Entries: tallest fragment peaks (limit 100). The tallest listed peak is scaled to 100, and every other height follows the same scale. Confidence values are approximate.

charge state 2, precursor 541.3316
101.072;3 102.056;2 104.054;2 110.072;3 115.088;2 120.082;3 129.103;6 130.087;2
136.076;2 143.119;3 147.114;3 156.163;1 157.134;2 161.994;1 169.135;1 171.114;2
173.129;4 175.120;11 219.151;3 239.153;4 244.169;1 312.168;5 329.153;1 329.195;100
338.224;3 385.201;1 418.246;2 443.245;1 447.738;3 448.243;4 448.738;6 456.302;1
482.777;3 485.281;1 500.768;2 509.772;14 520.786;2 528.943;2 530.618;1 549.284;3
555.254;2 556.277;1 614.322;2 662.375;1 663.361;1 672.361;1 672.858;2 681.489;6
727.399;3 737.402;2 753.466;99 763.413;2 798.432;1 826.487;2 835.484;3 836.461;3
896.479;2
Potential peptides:
1. VRVIGLDPGR, probability 0.99
Precursor error: +7.6 ppm
Cleavages seen: 5 of 9
From protein: Protein tex (DEACI_0626, A0A8S0WX42)
Protein's organism: Acididesulfobacillus acetoxydans
Measured neutral mass: 1080.649 Da
Explained peaks:
329.195,y3
753.466,b7
175.120,y1
312.168,y3-NH3
239.153,b2-NH3
727.399,y7
143.119,internal-IG-CO
338.224,b3-NH3
826.487,y8
614.322,y6
171.114,internal-IG

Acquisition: Material from Acididesulfobacillus acetoxydans was analysed. Sample conditions: strain: DSM 29876; material: cells; medium: anoxic basal medium with glycerol and yeast extract; time: mid-exponential phase; treatment: sulfate as electron acceptor (20 mM sulfate). The proteins were cleaved with trypsin. The measurements used Orbitrap Exploris 480 as the mass spectrometer and HCD for fragmentation.